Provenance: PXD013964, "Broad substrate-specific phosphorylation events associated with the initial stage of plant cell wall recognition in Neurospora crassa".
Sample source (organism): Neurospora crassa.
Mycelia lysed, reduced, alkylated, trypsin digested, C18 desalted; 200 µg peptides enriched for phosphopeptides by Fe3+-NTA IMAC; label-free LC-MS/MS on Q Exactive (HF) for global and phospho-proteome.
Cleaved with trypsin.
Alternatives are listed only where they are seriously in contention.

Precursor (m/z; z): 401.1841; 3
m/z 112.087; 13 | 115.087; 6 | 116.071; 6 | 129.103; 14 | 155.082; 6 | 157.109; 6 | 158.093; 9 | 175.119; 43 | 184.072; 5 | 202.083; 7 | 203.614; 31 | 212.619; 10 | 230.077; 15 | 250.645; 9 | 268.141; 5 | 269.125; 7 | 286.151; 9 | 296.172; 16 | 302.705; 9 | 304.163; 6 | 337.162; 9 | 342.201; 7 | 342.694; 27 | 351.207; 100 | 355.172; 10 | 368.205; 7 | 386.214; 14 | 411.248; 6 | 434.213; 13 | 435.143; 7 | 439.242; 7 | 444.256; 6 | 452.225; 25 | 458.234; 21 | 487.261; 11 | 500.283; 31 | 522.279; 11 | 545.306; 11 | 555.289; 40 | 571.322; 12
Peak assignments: 175.119 y1; 304.163 y2; 458.234 y4; 555.289 y5; 286.151 b2; 157.109 y1-H2O; 158.093 y1-NH3; 268.141 b2-H2O; 269.125 b2-NH3; 355.172 b3-H3PO4; 435.143 b3-H2O; 452.225 b4-H3PO4; 112.087 imm(R-NH3)
Candidate sequences:
  ERS[Phospho]PPPGPER [high]
Modified residues: phosphorylation on S3
Calculated mass: 1200.5289 Da
Precursor mass error: +1.3 ppm
Bond coverage: 5 of 9
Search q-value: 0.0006
Organism: Neurospora crassa
Precursor neutral mass: 1200.530 Da
Order taken from the database: E1-R2, S3-P5, G7-P8